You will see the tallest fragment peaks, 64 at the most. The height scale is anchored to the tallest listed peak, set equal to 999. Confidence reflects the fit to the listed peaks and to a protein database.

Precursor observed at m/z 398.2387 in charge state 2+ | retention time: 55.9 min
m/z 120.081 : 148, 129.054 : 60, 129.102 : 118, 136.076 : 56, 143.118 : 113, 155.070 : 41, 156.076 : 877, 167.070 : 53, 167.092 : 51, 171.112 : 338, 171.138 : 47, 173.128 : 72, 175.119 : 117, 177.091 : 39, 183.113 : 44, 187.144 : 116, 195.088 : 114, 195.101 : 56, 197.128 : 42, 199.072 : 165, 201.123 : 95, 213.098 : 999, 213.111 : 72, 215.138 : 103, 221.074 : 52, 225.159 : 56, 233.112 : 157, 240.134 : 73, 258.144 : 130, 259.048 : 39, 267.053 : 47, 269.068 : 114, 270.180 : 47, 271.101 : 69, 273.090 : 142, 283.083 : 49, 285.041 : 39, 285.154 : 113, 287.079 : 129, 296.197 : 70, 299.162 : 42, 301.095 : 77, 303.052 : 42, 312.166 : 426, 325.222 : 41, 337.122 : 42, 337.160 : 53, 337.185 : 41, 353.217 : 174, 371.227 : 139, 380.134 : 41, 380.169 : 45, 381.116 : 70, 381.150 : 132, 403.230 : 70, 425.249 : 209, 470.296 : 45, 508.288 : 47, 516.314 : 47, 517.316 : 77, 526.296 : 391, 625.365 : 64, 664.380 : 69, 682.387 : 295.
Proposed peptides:
#1 LGVTLVGH (0.99)
PTMs: none; Precursor error: -2.8 ppm; Backbone bonds with an ion: 7 of 7; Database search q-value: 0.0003; Order not fixed by the main ion series: none
Peak annotations:
a2	143.118
y1	156.076
b2	171.112
int. VT-CO	173.128
int. VT-H2O	183.113
int. TL-CO	187.144
y2-H2O	195.088
int. TL-H2O	197.128
int. VT	201.123
y2	213.098
int. TL	215.138
int. GVT-H2O	240.134
int. GVT	258.144
b3	270.180
y3	312.166
b4-H2O	353.217
b4	371.227
y4	425.249
y5-H2O	508.288
y5	526.296
y6	625.365
y7-H2O	664.380
y7	682.387

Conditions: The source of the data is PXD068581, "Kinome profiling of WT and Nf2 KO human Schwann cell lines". The biological material was derived from Homo sapiens. Kinome profiling of an immortalized human Schwann cell line (02.3 2lambda) comparing a control line with three NF2 knockout clones generated by CRISPR-Cas9, to find kinases altered by NF2 loss in schwannoma models. Kinases were enriched by multiplexed inhibitor beads and measured by LC-MS/MS. The sample: strain: hTERT ipn02.3 2lambda Schwann cell line; material: cultured Schwann cells; genotype: NF2 knockout; clone: NF2 knockout clone 3; medium: DMEM with 10% fetal bovine serum; extract: multiplexed kinase inhibitor bead (MIB) enrichment. The enzyme used for digestion was trypsin. For these measurements the instrument was Q Exactive HF and fragmentation was done by HCD.